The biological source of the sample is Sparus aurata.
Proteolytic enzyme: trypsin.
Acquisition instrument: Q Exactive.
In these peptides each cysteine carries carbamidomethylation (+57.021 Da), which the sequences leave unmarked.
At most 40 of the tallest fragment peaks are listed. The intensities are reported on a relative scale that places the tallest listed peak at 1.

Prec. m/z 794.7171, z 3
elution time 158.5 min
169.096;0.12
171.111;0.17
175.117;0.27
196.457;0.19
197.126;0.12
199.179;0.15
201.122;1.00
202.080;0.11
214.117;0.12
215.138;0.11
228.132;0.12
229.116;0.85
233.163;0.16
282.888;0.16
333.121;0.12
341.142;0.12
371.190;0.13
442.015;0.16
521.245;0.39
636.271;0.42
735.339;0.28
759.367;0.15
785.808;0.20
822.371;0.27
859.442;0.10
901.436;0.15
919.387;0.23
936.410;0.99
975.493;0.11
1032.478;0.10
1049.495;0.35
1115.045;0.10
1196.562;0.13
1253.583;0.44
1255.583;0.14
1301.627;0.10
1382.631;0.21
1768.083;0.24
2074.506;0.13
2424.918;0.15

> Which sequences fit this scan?
DIVNSMVAAVEGFINSVDSQMR
Conf.: confident

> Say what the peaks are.
171.111	internal VA
175.117	y1
201.122	a2
202.080	internal NS
214.117	internal VN
228.132	internal IN
229.116	b2
333.121	internal NSM
371.190	internal AAVE
521.245	y4
636.271	y5
735.339	y6
759.367	b7
822.371	y7
901.436	b9
919.387	y8-NH3
936.410	y8
1049.495	y9
1196.562	y10
1253.583	y11
1382.631	y12

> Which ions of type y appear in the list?
y1, y4, y5, y6, y7, y8, y9, y10, y11 and y12.

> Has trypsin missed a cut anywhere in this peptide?
There are none.